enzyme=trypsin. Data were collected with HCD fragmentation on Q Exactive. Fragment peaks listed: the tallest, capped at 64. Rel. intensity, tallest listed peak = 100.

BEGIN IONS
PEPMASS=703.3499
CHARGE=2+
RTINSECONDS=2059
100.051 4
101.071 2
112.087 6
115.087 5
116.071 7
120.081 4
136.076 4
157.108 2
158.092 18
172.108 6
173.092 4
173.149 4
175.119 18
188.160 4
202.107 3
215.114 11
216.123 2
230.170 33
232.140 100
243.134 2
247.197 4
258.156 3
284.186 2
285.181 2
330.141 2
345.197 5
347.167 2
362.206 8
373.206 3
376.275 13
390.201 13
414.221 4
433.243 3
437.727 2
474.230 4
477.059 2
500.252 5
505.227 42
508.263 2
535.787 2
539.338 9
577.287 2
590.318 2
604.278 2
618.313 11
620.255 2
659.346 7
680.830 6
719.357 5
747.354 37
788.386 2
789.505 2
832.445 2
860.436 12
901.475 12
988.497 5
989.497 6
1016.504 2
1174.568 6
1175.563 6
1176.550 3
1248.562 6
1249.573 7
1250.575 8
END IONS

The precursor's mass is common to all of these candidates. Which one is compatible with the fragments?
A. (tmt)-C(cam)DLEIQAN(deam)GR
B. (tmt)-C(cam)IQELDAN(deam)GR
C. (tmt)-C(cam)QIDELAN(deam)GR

Final answer: A, (tmt)-C(cam)DLEIQAN(deam)GR. For the b and y ions, the match counts are 14 for A, 7 for B and 7 for C.

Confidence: 99%
Explained peaks:
  232.140 y_2
  505.227 b_2
  747.354 b_4
  230.170 whole tag
  175.119 y_1
  158.092 y_1-NH3
  390.201 b_1
  860.436 b_5
  901.475 y_8
  215.114 y_2-NH3
  618.313 b_3
  362.206 a_1
  659.346 y_6
  112.087 immonium R-NH3
  1175.563 b_8 13C
  1174.568 b_8
  989.497 b_6 13C
  719.357 a_4
  988.497 b_6
  347.167 y_3
  243.134 int LE
  832.445 a_5
  1016.504 y_9
  101.071 immonium Q
  788.386 y_7
  590.318 a_3
  157.108 y_1-H2O
  330.141 y_3-NH3